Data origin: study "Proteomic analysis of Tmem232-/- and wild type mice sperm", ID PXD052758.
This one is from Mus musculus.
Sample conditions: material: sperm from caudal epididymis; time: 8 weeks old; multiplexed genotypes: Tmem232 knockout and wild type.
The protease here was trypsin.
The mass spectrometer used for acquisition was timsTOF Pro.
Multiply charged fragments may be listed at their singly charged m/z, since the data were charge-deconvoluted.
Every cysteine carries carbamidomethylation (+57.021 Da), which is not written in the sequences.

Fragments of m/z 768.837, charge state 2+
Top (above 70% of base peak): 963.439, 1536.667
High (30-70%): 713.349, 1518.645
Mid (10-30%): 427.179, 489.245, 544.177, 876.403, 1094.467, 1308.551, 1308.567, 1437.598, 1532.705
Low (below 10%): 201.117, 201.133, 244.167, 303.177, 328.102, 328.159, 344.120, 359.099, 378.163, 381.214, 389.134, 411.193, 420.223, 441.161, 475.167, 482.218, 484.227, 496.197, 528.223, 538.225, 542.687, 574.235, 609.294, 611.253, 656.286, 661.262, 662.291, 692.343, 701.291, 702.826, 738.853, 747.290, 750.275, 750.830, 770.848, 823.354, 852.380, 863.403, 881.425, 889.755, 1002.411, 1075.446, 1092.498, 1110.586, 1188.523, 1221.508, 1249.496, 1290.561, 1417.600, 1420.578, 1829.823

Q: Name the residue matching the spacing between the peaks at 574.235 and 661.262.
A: The gap comes to 87.027. The residue that fits is serine (S), residue mass 87.032.

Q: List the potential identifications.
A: {"VESEESYSHWQR": 0.99}

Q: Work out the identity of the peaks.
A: y2+ at 303.177; y5+ at 713.349; y6+ at 876.403; y7+ at 963.439; y7++ at 482.218; y8+ at 1092.498; y9+ at 1221.508; y10+ at 1308.567; y11+ at 1437.598; b5+ at 574.235; b6+ at 661.262; y4-NH3+ at 609.294; y8-NH3+ at 1075.446; y8-NH3++ at 538.225; y10-H2O+ at 1290.561; y11-NH3+ at 1420.578; b4-H2O+ at 427.179; prec+ at 1536.667; internal ESEE at 475.167

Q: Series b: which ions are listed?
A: b5 and b6.